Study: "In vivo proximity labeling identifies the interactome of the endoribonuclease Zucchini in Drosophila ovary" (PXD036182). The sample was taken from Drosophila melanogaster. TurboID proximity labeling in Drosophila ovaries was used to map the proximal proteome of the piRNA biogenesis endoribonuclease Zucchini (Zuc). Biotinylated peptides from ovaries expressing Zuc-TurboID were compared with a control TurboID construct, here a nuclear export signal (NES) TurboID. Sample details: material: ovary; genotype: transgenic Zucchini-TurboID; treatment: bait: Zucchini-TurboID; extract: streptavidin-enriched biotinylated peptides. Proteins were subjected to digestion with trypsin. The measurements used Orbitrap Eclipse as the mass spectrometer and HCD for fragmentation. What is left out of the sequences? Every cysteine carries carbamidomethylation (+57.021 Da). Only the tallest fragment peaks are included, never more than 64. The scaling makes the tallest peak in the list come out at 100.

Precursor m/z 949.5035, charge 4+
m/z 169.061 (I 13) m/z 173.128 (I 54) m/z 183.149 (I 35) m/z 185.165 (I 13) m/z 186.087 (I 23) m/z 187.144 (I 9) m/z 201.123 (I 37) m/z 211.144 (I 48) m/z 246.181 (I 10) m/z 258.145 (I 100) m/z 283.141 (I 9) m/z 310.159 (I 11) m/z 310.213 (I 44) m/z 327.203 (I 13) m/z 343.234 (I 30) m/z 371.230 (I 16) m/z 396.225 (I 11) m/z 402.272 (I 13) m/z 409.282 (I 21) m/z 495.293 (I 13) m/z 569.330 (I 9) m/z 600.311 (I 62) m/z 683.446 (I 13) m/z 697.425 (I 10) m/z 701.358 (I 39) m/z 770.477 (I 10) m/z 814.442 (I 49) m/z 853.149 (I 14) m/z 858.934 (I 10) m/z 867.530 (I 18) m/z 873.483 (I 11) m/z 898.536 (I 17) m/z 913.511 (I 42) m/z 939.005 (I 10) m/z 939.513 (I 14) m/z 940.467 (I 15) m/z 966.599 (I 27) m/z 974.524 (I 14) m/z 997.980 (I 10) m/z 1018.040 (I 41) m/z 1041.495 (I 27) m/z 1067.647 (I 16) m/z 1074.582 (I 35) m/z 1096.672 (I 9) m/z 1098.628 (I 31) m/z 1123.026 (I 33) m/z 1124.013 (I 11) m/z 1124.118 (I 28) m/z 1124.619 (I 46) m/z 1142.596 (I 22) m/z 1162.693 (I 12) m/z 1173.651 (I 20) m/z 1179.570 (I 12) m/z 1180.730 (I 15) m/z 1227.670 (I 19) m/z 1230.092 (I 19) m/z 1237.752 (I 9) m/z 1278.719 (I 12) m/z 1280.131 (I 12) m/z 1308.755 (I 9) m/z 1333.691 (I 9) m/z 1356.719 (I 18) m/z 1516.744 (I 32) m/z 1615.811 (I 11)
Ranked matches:
  SLGLPTKLEKGIVTLYSDYTVCEEGKVLTPEQAR - very strong, 99%
PTMs: only the fixed ones | Precursor mass error: +1.0 ppm | Explained intensity: 56% | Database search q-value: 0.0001 | Protein match: Ribosome assembly factor mrt4 (RpLP0-like, Q7K1Q7) | Residues whose order the peaks leave open: S1-L2, P5-T6, L8-K10, G11-I12, G25-K26, P30-R34
Fragment annotation: y5 = 600.311, y6 = 701.358, y7 = 814.442, y8 = 913.511, y10 = 1098.628, y11 = 1227.670, y12 = 1356.719, y13 = 1516.744, y14 = 1615.811, y15++ = 858.934, y16++ = 940.467, y17++ = 997.980, y18++ = 1041.495, y19++ = 1123.026, y20++ = 1179.570, y21++ = 1230.092, b2 = 201.123, b3 = 258.145, b4 = 371.230, b6 = 569.330, b7 = 697.425, b10 = 1067.647, b12 = 1237.752, a2 = 173.128, a4 = 343.234, int(LP-CO) = 183.149, int(LP) = 211.144, int(PTK) = 327.203